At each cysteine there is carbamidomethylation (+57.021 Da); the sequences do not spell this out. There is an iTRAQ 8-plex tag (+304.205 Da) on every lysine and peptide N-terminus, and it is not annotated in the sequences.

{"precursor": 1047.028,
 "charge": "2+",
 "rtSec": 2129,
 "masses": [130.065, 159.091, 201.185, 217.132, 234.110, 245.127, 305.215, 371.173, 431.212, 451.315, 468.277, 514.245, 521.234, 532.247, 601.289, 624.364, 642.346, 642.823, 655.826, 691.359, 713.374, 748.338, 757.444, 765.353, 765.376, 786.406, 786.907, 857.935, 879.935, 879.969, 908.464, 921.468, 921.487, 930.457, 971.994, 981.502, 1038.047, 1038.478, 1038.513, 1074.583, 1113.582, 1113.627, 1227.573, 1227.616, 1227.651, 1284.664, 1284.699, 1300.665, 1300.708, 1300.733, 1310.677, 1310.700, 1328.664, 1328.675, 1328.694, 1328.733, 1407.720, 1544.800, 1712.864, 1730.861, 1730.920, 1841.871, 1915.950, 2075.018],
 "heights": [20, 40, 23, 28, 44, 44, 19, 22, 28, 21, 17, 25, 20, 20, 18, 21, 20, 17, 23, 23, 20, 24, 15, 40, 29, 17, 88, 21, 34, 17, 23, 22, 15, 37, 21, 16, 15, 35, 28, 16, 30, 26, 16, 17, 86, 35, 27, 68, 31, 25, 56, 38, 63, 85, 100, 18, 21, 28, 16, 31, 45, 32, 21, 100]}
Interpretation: YRPSSAFNTPFWTTN
Certainty: almost certain
Calculated mass: 2092.0321 Da; Explained intensity: 36%; Bonds covered: 8 of 14; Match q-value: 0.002; Taxon: Arachis hypogaea; Neutral mass: 2092.041 Da; Specificity: one end was not made by the enzyme
Marked peaks: 159.091 = immonium W; 234.110 = y2; 468.277 = b1; 521.234 = y4; 713.374 = b10++; 748.338 = y6-NH3; 765.353 = y6; 786.907 = b11++; 879.935 = b12++; 921.468 = b13-H2O++; 930.457 = b13++; 971.994 = b14-H2O++; 1038.513 = prec-NH3++; 1113.582 = b7; 1227.651 = b8; 1310.677 = b9-H2O; 1328.694 = b9; 1407.720 = b10-H2O

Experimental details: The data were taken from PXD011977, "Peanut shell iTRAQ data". Source species: Arachis hypogaea. Proteins were proteolysed with trypsin. Instrument of acquisition: TripleTOF 5600.